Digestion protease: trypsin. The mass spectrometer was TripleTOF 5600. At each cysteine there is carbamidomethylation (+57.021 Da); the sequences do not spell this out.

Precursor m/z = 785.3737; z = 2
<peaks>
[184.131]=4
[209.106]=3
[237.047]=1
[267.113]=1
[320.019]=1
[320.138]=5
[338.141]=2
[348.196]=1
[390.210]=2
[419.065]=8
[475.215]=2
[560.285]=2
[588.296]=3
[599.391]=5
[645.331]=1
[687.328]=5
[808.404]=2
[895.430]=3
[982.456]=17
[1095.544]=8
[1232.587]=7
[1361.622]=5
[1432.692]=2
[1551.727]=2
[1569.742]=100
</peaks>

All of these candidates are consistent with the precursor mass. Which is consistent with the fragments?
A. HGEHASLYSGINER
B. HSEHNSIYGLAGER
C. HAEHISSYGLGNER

(C)
The b and y ions that match come to 2 for A, 1 for B and 11 for C.

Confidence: 99%
Fragment assignments: 209.11: b2 | 320.14: b3-H2O | 338.14: b3 | 588.30: b5 | 645.33: y6 | 808.40: y7 | 895.43: y8 | 982.46: b9 | 1095.54: y10 | 1232.59: y11 | 1361.62: y12 | 1432.69: y13 | 1569.74: precursor